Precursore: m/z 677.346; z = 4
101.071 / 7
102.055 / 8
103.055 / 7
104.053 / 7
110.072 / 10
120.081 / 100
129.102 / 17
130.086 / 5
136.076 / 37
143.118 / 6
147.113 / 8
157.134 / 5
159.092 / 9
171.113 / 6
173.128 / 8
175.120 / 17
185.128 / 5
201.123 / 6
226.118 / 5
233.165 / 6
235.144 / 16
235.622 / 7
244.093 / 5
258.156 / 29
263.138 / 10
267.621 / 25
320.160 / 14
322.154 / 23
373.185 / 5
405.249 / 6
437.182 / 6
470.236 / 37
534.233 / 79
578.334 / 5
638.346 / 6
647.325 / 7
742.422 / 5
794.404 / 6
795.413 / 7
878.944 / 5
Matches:
- VYGIENQDFLLHVLDVGFLPDM[+15.9949]R	0.90
Modifications: oxidation on M22 | Theoretical neutral mass: 2705.3523 Da | Share of listed intensity explained: 80% | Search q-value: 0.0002 | Protein: Ryanodine receptor 1 (Ryr1, E9PZQ0) | Precursor neutral mass: 2705.355 Da | Residues the ladder does not order: V1-Y2, I4-D15, V16-F18
Fragment annotation: 120.081 immonium F; 534.233 y4; 136.076 immonium Y; 470.236 y4-CH4SO; 258.156 y2-CH4SO; 267.621 y4²⁺; 322.154 y2; 175.120 y1; 235.144 a2; 320.160 b3; 263.138 b2; 110.072 immonium H; 102.055 immonium E; 647.325 y5; 235.622 y4-CH4SO²⁺; 104.053 immonium M; 101.071 immonium Q; 143.118 int. GI-CO; 437.182 y3; 171.113 int. GI; 244.093 int. EN; 878.944 b15²⁺; 373.185 y3-CH4SO

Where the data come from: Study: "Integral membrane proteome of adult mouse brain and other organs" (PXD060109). The biological material was derived from Mus musculus. Sample details: genotype: wild type; material: skeletal muscle; extract: integral membrane fraction (carbonate-extracted); time: adult. Peptides were produced with trypsin as the protease.